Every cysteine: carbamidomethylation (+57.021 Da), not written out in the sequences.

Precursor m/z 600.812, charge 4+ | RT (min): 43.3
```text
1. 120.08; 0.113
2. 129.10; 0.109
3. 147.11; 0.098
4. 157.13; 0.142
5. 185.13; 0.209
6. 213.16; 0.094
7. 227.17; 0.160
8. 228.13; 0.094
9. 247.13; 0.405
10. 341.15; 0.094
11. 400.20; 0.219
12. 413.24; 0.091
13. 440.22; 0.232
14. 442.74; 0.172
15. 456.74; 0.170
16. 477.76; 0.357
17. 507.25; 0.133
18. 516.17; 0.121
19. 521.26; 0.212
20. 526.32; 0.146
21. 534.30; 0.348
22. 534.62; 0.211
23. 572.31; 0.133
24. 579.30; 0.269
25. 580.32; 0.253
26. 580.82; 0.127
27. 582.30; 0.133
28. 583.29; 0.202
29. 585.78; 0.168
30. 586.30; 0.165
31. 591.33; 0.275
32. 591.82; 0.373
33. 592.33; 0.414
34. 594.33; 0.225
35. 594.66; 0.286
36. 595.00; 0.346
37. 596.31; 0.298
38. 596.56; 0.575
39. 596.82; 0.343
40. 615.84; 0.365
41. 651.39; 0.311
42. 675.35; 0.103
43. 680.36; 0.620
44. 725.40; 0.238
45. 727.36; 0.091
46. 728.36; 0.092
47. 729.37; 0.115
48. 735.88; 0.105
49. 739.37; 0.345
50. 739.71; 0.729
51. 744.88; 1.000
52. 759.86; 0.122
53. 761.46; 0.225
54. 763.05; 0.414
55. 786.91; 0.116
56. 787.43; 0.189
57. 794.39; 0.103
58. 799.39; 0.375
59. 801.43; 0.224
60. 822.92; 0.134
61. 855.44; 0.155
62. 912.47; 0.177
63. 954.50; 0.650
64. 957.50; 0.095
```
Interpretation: LAEREEALEEADELDRLVTAK
Estimated confidence: 0.90
PTMs: none | Elemental formula: C101H170N28O39 | Theoretical neutral mass: 2399.2180 Da | Residues the ladder does not order: E3-E6, D12-A20
Fragment assignments: 129.10 is y1-H2O+, 147.11 is y1+, 157.13 is a2+, 185.13 is b2+, 213.16 is internal LV, 400.20 is b7++, 456.74 is b8++, 521.26 is b9++, 534.62 is y14+++, 580.32 is y10++, 585.78 is b10++, 596.31 is p-H2O++++, 596.56 is p-NH3++++, 596.82 is p-NH3++++ 13C, 615.84 is y11++, 680.36 is y12++, 728.36 is b6+, 735.88 is y13-H2O++, 739.37 is y19+++, 739.71 is y19+++ 13C, 744.88 is y13++, 763.05 is y20+++, 799.39 is b7+, 801.43 is y14++, 912.47 is b8+

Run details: The sample: run type: standard. For these spectra the fragmentation method was HCD. The sample consists of synthetic peptides.